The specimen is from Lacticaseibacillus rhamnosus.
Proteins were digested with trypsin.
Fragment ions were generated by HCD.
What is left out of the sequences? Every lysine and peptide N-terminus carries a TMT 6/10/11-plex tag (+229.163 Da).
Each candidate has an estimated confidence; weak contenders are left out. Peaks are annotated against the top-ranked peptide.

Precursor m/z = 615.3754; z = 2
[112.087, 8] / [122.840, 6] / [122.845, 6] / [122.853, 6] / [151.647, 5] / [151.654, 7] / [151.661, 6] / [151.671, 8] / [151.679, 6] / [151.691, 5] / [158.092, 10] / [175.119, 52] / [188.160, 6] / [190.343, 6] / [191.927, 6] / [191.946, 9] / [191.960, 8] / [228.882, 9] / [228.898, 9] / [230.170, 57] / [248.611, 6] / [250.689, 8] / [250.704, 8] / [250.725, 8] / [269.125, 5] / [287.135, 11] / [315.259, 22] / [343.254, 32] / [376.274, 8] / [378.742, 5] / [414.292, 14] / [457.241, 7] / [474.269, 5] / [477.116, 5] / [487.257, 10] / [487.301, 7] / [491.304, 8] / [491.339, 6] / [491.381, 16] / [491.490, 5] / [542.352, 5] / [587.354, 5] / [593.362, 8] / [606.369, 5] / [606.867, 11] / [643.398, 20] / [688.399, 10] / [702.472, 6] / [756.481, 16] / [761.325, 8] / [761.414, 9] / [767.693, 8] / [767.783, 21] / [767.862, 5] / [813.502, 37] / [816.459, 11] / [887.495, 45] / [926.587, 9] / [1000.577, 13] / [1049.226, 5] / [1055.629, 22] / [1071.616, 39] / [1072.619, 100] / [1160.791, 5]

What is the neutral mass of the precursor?
1228.736 Da, where the mass equals 2 times (m/z − 1.00728).

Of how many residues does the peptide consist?
9 amino acid residues.

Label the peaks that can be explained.
| m/z | ion |
|---|---|
| 112.087 | immonium R-NH3 |
| 158.092 | y1-NH3 |
| 175.119 | y1 |
| 230.170 | cleaved tag |
| 287.135 | y2-NH3 |
| 315.259 | a1 |
| 343.254 | b1 |
| 414.292 | b2 |
| 457.241 | y4-NH3 |
| 474.269 | y4 |
| 542.352 | b3 |
| 587.354 | y5 |
| 606.369 | p-H2O^2 |
| 606.867 | p-NH3^2 |
| 643.398 | b4 |
| 688.399 | y6 |
| 756.481 | b5 |
| 813.502 | b6 |
| 816.459 | y7 |
| 887.495 | y8 |
| 926.587 | b7 |
| 1055.629 | b8 |

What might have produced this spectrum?
IAQTLGIER, very strong, 99%

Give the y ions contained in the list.
y1, y4, y5, y6, y7 and y8.